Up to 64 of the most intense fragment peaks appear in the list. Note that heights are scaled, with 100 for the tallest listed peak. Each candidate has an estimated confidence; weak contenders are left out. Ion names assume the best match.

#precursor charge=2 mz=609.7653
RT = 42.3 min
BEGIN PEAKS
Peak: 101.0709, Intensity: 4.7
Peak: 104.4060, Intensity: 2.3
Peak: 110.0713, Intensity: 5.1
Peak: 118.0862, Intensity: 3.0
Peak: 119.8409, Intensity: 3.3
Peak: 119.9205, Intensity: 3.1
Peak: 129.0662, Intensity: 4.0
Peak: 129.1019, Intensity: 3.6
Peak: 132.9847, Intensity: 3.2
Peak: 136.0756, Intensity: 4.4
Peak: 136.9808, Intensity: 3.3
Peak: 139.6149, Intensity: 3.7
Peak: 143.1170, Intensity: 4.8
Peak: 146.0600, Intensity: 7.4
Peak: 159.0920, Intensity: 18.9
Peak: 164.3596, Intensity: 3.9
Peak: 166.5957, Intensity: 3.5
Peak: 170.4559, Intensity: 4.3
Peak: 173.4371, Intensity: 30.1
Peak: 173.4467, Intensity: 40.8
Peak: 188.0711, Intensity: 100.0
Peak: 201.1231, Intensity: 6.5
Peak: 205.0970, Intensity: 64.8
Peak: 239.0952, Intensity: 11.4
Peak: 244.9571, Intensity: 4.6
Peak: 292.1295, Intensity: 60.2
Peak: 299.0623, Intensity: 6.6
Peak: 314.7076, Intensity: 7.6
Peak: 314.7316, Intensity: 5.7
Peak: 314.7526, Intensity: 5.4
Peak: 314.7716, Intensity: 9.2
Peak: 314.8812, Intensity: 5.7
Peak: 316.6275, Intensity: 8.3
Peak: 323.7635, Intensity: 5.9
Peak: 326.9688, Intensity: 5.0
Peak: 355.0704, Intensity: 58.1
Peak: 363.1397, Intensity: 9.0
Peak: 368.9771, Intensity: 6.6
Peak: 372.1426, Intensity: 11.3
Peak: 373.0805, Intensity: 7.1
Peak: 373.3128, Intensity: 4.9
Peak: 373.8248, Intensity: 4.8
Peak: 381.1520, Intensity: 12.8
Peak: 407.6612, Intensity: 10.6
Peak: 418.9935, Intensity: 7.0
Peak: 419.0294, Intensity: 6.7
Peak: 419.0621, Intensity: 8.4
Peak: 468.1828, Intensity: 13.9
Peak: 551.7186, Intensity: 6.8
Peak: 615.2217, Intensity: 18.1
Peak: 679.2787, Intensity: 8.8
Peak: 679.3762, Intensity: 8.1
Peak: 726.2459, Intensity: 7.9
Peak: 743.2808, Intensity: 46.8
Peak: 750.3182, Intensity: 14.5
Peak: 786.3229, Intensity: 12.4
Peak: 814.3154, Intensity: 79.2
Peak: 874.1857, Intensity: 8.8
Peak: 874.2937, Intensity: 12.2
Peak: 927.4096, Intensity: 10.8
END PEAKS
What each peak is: 101.0709 -> Q immonium; 110.0713 -> H immonium; 159.0920 -> W immonium; 201.1231 -> int LS; 205.0970 -> y1+; 292.1295 -> y2+; 363.1397 -> b3-H2O+; 372.1426 -> b6++; 381.1520 -> b3+; 407.6612 -> b7++; 468.1828 -> b4+; 615.2217 -> b5+; 679.2787 -> b6-CH4SO+; 726.2459 -> b6-NH3+; 743.2808 -> b6+; 750.3182 -> b7-CH4SO+; 786.3229 -> a7+; 814.3154 -> b7+
Peptide: NEHSM[Oxidation]QALSW
Confidence in the match: 99%
Modified residues: oxidation on M5; Intensity explained: 47%; Bonds covered: 7 of 9; Protein: Calcium release-activated calcium channel protein 1 (ORAI1, Q96D31); Measured neutral mass: 1217.516 Da; Order taken from the database: N1-H3

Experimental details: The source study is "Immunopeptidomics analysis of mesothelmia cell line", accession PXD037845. Sampled organism(s): Homo sapiens. These peptides were analyzed without prior protease digestion. The data come from Orbitrap Fusion.